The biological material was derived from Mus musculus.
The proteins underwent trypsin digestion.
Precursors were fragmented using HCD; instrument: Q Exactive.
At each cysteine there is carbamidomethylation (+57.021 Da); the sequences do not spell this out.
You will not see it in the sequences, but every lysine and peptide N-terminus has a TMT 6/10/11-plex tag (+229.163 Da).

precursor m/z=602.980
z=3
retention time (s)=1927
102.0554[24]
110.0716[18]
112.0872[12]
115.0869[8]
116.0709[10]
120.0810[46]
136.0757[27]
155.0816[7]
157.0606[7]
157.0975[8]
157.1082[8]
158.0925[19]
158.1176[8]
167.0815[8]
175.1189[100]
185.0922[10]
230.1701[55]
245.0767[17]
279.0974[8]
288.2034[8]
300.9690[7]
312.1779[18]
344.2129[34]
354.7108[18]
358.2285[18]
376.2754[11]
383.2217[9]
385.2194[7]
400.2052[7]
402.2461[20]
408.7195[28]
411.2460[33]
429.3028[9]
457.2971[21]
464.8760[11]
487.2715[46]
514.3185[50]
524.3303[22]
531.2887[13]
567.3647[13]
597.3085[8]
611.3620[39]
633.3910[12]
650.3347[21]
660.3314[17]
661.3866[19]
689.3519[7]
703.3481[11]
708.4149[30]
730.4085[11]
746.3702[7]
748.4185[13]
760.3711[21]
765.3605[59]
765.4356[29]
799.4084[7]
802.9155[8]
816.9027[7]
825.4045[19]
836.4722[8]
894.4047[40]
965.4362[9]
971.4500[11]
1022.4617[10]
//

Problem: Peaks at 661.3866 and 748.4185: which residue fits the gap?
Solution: The spacing comes out at 87.0319. That corresponds to serine (S), residue mass 87.0320.

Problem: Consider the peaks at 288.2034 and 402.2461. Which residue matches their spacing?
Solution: The gap comes to 114.0427. The residue that fits is asparagine (N), residue mass 114.0429.

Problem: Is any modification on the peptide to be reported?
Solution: No, none.

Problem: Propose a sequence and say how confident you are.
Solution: NLGFSAGDREENIR - confident, 99%

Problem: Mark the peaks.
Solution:
| m/z | ion |
|---|---|
| 175.1189 | y1 |
| 230.1701 | tag ion |
| 514.3185 | b3 |
| 120.0810 | immonium F |
| 344.2129 | b1 |
| 408.7195 | y6++ |
| 102.0554 | immonium E |
| 760.3711 | b12++ |
| 457.2971 | b2 |
| 402.2461 | y3 |
| 661.3866 | b4 |
| 158.0925 | y1-NH3 |
| 660.3314 | y5 |
| 748.4185 | b5 |
| 531.2887 | y4 |
| 633.3910 | a4 |
| 112.0872 | immonium R-NH3 |
| 971.4500 | y8-NH3 |
| 730.4085 | b5-H2O |
| 703.3481 | b11++ |
| 429.3028 | a2 |
| 597.3085 | p-NH3+++ |
| 157.1082 | y1-H2O |
| 288.2034 | y2 |
| 385.2194 | y3-NH3 |
| 400.2052 | y6-NH3++ |
| 799.4084 | y6-NH3 |